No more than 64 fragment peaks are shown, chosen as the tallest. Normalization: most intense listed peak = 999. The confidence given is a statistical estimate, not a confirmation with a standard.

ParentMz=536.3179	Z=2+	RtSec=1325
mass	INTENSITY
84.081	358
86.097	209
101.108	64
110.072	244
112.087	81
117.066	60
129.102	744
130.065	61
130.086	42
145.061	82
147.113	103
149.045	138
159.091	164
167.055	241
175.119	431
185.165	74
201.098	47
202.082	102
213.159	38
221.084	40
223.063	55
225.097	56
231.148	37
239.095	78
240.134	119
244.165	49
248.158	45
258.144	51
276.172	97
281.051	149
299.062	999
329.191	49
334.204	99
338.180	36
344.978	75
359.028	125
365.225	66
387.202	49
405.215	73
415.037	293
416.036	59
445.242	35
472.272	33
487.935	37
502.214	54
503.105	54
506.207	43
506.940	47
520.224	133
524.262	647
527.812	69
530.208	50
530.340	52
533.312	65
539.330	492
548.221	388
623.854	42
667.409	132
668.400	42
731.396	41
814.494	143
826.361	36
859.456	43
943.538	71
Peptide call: KEFKPLPGR (confidence 99%)
Modifications: none
Calculated mass: 1070.6237 Da
Precursor error: -2.3 ppm
Intensity explained: 27%
Observed mass: 1070.621 Da
What each peak is: 84.08 (imm K-NH3) | 86.10 (imm L/I) | 101.11 (a1+) | 112.09 (imm R-NH3) | 175.12 (y1+) | 240.13 (b2-H2O+) | 258.14 (b2+) | 329.19 (y3+) | 387.20 (b3-H2O+) | 405.22 (b3+) | 472.27 (y8++) | 527.81 (parent-NH3++) | 533.31 (b4+) | 539.33 (y5+) | 814.49 (y7+) | 943.54 (y8+)

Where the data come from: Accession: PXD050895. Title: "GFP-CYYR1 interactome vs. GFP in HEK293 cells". Species of origin: Homo sapiens. GFP-Trap pull-down from transfected HEK293 lysates, on-bead trypsin/LysC digestion, C18 StageTip desalting; nanoLC (50 cm C18, 91 min gradient) on Q Exactive HF-X, data-dependent top-20 HCD, label-free quantification. Enzymatic digestion was performed using trypsin. MS2 spectra: HCD, acquired on Q Exactive HF-X.